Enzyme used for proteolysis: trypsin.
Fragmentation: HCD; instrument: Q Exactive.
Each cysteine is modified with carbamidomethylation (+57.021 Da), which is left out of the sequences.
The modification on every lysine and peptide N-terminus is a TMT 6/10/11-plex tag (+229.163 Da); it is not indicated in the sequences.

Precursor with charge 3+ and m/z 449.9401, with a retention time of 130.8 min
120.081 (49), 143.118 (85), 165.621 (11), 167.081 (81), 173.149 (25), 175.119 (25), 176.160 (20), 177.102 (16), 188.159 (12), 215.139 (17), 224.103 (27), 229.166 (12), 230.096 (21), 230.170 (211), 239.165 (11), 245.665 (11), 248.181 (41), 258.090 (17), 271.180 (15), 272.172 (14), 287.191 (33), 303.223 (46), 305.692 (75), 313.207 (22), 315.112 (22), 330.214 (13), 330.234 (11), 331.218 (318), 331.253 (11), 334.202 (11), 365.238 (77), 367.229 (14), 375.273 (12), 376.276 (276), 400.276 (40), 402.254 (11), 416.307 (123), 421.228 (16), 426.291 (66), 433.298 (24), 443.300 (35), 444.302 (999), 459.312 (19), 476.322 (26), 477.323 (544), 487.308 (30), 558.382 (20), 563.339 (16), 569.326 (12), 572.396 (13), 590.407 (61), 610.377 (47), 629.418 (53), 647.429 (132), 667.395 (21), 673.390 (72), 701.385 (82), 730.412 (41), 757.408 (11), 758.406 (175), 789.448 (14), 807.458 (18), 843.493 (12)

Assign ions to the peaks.
y1 +K 376.28; y2 +T 477.32; y2(2+) 239.17; y3 +L 590.41; y4 +G 647.43; y5 +C 807.46; b1 +T 331.22; b2 +L 444.30; b4 +PC 701.39; b5 +G 758.41; y2-H2O 459.31; y3-H2O 572.40; y3-NH3(2+) 287.19; y4-H2O 629.42; y5-H2O 789.45; b2-H2O 426.29; a1 303.22; a2 416.31; a4 673.39; a5 730.41; internal LT 215.14; internal PC-CO 230.10; internal PC 258.09; internal PCG 315.11; whole tag 230.17

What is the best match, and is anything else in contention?
TLPCGLTK [firm]

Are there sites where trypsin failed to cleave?
None present.

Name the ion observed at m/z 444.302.
m/z 444.302: b2, the first 2 residues (TL), charge 1+.

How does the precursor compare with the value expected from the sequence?
Against the calculated m/z of 449.9405, the error is -1.0 ppm.